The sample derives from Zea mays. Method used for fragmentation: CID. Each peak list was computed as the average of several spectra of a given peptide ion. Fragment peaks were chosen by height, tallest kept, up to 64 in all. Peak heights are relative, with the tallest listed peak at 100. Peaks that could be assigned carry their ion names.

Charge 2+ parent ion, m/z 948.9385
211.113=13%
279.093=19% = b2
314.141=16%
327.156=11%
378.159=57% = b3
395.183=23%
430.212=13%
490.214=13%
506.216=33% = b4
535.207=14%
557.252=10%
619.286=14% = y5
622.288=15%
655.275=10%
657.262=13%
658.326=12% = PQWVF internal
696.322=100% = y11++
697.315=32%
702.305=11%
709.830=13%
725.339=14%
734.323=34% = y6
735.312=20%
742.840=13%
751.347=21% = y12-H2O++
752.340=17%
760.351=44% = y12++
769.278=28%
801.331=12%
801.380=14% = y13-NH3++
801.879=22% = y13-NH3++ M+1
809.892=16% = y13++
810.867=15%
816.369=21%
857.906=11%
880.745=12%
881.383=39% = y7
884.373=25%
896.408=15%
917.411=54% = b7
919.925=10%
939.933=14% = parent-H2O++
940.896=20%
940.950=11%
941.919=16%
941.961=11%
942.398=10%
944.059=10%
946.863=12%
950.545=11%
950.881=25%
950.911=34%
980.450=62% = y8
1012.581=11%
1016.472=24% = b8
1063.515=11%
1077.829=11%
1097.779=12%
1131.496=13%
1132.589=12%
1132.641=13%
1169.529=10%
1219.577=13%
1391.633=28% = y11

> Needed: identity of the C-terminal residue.
R, arginine.

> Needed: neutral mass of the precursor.
It is 1895.862 Da, since (m/z − 1.00728) × 2 gives that value.

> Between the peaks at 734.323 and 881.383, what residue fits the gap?
The gap equals 147.060 and corresponds to phenylalanine (F), which has a residue mass of 147.068.

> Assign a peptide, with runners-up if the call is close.
DYVQPQWVFDC(cam)VNAR (confident, 99%)